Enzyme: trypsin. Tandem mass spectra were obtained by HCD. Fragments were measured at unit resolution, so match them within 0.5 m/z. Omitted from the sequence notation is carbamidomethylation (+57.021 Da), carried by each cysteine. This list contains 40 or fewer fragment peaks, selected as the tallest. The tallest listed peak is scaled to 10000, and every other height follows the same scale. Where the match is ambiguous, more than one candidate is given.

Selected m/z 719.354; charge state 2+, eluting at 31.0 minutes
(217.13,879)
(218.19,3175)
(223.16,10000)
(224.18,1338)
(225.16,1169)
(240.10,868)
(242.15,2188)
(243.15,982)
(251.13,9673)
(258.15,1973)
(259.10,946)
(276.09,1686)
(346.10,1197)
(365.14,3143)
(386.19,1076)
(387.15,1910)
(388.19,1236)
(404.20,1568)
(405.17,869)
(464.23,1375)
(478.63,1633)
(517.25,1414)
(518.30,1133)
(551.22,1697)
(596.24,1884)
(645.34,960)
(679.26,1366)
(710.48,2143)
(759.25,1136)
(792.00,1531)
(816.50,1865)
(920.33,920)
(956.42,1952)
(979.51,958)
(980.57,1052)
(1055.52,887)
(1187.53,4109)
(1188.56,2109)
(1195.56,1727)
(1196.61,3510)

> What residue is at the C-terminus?
Lysine, symbol K.

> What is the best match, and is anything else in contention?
{"HLSEEYQSVFAK": 0.99}

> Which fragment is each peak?
218.19 is y2 | 365.14 is y3 | 464.23 is y4 | 551.22 is y5 | 679.26 is y6 | 1187.53 is y10 | 251.13 is b2 | 596.24 is b5 | 759.25 is b6 | 956.42 is b8-H2O | 1055.52 is b9-H2O | 223.16 is a2 | 710.48 is parent-H2O^2 | 1188.56 is y10 iso1